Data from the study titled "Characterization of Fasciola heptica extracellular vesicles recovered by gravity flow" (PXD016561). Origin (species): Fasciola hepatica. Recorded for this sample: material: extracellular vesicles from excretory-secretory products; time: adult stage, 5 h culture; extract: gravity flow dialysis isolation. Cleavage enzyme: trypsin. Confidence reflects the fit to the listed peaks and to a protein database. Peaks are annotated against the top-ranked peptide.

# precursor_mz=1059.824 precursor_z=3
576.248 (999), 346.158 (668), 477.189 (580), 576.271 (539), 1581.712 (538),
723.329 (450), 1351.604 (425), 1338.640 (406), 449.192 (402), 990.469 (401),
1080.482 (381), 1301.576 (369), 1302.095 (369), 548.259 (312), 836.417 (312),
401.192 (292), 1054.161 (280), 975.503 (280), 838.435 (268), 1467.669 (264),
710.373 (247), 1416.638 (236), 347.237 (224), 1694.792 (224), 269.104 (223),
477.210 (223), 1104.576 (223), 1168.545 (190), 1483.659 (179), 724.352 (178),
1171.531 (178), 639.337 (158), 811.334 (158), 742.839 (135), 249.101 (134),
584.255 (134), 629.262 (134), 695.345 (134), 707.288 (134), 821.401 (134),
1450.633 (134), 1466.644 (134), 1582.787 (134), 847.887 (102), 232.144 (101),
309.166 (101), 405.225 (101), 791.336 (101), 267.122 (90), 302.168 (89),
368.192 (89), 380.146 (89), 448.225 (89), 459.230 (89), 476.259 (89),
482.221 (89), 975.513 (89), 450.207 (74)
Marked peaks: y_5 at 639.337; y_6 at 710.373; y_7 at 838.435; y_8 at 975.503; y_11 at 1338.640; y_12 at 1467.669; y_13 at 1581.712; y_14 at 1694.792; y_20++ at 1171.531; y_22++ at 1301.576; y_24++ at 1416.638; b_3 at 346.158; b_4 at 477.189; b_5 at 576.271; b_6 at 723.329; b_7 at 836.417; b_9 at 1080.482; b_10++ at 584.255; b_13 at 1483.659; b_23++ at 1351.604; y_7-NH3 at 821.401; y_12-NH3 at 1450.633; b_13-NH3 at 1466.644; precursor-NH3+++ at 1054.161; YES internal at 380.146
Peptide: [Gln->pyro-Glu]-QPHMVFLDESTSQLNEYAEHQAYESLK, probability 99%
Backbone bonds with an ion: 16 of 26; Precursor neutral mass: 3176.450 Da